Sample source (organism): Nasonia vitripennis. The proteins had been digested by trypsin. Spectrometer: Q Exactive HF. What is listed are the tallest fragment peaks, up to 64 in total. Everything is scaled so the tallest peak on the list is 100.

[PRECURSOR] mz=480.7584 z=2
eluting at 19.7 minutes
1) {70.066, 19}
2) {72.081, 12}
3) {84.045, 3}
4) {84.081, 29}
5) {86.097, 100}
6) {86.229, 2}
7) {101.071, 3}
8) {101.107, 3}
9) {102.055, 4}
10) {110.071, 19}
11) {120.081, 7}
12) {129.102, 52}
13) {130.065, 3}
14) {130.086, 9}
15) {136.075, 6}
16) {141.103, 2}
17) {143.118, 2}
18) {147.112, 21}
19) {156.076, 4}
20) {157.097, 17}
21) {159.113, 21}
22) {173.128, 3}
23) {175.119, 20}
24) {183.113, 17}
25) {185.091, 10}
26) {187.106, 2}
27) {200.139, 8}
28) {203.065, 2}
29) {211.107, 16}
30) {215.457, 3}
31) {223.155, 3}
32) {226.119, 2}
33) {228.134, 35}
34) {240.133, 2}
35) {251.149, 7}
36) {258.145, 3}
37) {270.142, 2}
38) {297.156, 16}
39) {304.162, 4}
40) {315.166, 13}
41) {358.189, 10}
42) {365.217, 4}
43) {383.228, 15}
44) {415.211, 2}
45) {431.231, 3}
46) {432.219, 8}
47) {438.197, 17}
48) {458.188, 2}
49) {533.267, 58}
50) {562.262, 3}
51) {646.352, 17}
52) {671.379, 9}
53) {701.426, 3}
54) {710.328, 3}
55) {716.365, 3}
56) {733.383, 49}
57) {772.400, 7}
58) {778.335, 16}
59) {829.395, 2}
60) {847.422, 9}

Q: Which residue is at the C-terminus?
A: It is arginine (R).

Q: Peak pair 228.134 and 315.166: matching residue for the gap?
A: The interval measures 87.032 and matches serine (S), residue mass 87.032.

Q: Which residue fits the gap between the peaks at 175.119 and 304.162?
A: Here the gap is 129.043, a match for glutamate (E) with its residue mass of 129.043.

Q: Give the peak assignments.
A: 175.119 = y1, 304.162 = y2, 432.219 = y3, 533.267 = y4, 646.352 = y5, 733.383 = y6, 847.422 = y7, 228.134 = b2, 315.166 = b3, 358.189 = y6-H2O 2+, 415.211 = y7-H2O 2+, 211.107 = b2-NH3, 297.156 = b3-H2O, 200.139 = a2, 84.045 = Imm-E-H2O, 86.097 = Imm-L/I, 101.071 = Imm-Q, 102.055 = Imm-E

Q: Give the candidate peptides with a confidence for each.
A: LNSITQER - 99%

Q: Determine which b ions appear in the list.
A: b2 and b3.